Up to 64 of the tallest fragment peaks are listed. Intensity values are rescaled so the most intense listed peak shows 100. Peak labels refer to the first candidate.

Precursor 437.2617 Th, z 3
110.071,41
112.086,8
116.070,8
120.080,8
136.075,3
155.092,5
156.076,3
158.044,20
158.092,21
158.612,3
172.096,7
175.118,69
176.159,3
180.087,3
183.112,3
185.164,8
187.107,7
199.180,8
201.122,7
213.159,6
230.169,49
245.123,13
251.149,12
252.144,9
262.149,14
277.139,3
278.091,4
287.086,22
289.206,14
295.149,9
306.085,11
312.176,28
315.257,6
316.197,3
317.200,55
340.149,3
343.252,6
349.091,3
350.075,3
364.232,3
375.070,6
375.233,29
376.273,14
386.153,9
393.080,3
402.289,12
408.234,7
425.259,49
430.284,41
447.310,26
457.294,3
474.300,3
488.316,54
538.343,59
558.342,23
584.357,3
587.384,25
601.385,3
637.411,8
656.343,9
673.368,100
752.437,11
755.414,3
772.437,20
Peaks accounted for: 110.071 = immonium H | 112.086 = immonium R-17 | 158.092 = y1-17 | 175.118 = y1 | 185.164 = int(VL-28) | 213.159 = int(VL) | 230.169 = intact tag | 251.149 = int(LH) | 289.206 = a1 | 295.149 = y2-17 | 312.176 = y2 | 317.200 = b1 | 364.232 = int(LLH) | 402.289 = a2 | 408.234 = y3-17 | 425.259 = y3 | 430.284 = b2 | 538.343 = y4 | 558.342 = b3 | 637.411 = y5 | 656.343 = b4-17 | 673.368 = b4 | 752.437 = y6 | 755.414 = b5-17 | 772.437 = b5
Top hit: (tmt)-SLQDVLLHR (confidence 99%)
Error: -6.4 ppm; Cleavages seen: 8 of 8; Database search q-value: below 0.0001; Order taken from the database: none

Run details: The study's record names Mus musculus and Rattus norvegicus. The digesting enzyme was trypsin. Recorded on Q Exactive HF.